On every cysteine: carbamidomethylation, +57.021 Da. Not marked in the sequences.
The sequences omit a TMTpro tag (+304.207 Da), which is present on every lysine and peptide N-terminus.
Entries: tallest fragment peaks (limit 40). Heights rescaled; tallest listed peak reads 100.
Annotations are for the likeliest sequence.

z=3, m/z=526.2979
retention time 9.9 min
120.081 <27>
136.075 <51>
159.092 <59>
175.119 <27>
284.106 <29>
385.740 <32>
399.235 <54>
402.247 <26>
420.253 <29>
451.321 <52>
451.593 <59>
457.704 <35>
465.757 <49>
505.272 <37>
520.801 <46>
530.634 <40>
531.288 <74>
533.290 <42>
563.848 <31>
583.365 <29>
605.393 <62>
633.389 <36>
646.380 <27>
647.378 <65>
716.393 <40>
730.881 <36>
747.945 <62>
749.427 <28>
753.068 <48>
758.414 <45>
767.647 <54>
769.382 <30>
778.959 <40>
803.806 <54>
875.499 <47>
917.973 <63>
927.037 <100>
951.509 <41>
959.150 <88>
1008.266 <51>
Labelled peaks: y4 = 531.288, a4 = 605.393, immonium W = 159.092, y6 = 758.414, b4 = 633.389, y1 = 175.119, y3 = 402.247
Sequences that fit:
- SLGAWNLENLR - 90%
Monoisotopic mass: 1575.8694 Da; Precursor error: +1.6 ppm; Protein match: Nestin (NES, P48681); Protein's organism: Homo sapiens; Observed mass: 1575.872 Da; Residues whose order the peaks leave open: S1-A4, N6-L7, N9-L10

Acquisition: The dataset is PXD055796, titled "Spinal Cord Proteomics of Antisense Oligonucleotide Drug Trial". Source species: Homo sapiens. Experimental condition: run type: fraction series; material: spinal cord tissue; extract: high-pH reversed-phase peptide fraction; fraction: 05. Enzymatic digestion was performed using trypsin. MS instrument: Orbitrap Astral | fragmentation: HCD.